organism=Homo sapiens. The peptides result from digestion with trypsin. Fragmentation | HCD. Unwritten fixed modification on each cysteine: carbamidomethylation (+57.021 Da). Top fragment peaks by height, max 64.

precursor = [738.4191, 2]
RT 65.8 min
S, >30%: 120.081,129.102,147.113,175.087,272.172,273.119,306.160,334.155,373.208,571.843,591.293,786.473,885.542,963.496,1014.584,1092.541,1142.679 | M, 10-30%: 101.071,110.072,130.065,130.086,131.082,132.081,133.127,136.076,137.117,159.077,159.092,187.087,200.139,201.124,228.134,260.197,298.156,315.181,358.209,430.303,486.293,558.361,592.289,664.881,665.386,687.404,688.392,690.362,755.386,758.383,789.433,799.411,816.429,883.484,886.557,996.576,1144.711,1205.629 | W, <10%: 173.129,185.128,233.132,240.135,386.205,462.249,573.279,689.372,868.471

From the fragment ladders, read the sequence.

The precursor ion (m/z 738.4191, charge 2+) has a neutral mass of 1474.824 Da.

y ladder, read from the C-terminal end, beginning with water plus a proton (19.018):
y1 147.113: +128.095 = K
y2 260.197: +113.084 = L/I
y4 430.303: +170.106 = a gap (could be A + V, or G + L/I, in either order)
y5 558.361: +128.058 = Q
y6 687.404: +129.043 = E
y7 786.473: +99.069 = V
y8 885.542: +99.069 = V
y9 1014.584: +129.042 = E
y10 1142.679: +128.095 = K
What is left from the last y ion to MH+: 333.15 = a gap (could be F + W, in either order)

From the N-terminus, the b series, with one proton (1.007) as its origin:
b2 334.155: +333.148 = a gap (could be F + W, in either order)
b3 462.249: +128.094 = K
b4 591.293: +129.044 = E
b5 690.362: +99.069 = V
b6 789.433: +99.071 = V

What the steps support is {333.148}KEVVEQ{170.106}LK; they leave the rest open. Any L could be I.

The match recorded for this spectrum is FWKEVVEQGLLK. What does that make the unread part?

- FW: calculated 333.148, observed 333.148
- GL: calculated 170.106, observed 170.106
Calculated mass 1474.818 Da; observed 1474.824 Da.

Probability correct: 99%
Explained peaks:
| m/z | ion |
|---|---|
| 101.071 | imm(Q) |
| 120.081 | imm(F) |
| 129.102 | y1-H2O |
| 130.086 | y1-NH3 |
| 147.113 | y1 |
| 159.092 | imm(W) |
| 260.197 | y2 |
| 306.160 | a2 |
| 315.181 | internal WK |
| 334.155 | b2 |
| 430.303 | y4 |
| 462.249 | b3 |
| 558.361 | y5 |
| 571.843 | y10 2+ |
| 573.279 | b4-H2O |
| 591.293 | b4 |
| 664.881 | y11 2+ |
| 665.386 | y11 2+ M+1 |
| 687.404 | y6 |
| 690.362 | b5 |
| 786.473 | y7 |
| 789.433 | b6 |
| 885.542 | y8 |
| 996.576 | y9-H2O |
| 1014.584 | y9 |
| 1142.679 | y10 |
Probably mixed in: SANIEFQMALPEK/2 at m/z 739.37, with b2 159.077, b3 273.119, y3 373.208, b4 386.205, y4 486.293, y7 816.429, y8 963.496, y9 1092.541, y10 1205.629